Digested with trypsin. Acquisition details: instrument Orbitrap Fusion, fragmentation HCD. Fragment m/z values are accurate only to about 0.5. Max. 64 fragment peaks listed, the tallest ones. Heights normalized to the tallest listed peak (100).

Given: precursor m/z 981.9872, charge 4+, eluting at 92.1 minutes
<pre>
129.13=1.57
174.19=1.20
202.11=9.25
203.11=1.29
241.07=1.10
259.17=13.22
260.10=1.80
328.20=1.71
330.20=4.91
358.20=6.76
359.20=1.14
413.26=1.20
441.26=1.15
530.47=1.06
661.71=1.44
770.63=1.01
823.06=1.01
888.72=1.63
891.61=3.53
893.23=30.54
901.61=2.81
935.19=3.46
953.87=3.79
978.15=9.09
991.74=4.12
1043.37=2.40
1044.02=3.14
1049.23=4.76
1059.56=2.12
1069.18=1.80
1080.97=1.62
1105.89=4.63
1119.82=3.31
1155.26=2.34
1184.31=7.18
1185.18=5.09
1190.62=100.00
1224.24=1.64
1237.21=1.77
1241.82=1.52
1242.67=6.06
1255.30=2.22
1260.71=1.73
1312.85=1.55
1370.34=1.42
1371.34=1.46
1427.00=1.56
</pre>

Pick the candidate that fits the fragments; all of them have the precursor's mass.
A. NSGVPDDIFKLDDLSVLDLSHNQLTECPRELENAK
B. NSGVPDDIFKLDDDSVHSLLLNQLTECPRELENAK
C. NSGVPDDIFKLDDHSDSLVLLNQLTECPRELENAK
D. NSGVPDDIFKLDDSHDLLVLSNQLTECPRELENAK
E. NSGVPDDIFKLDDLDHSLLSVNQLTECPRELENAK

Best fit: A

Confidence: near certain, 99%
Peak labels: 259.17 [b3], 202.11 [b2], 358.20 [b4], 330.20 [a4], 1049.23 [y18 2+], 1105.89 [y19 2+], 991.74 [y17 2+], 891.61 [y15 2+], 935.19 [y16 2+], 1043.37 [y27 3+], 1155.26 [y20 2+], 1255.30 [y22 2+], 1059.56 [y9], 359.20 [b4 13C]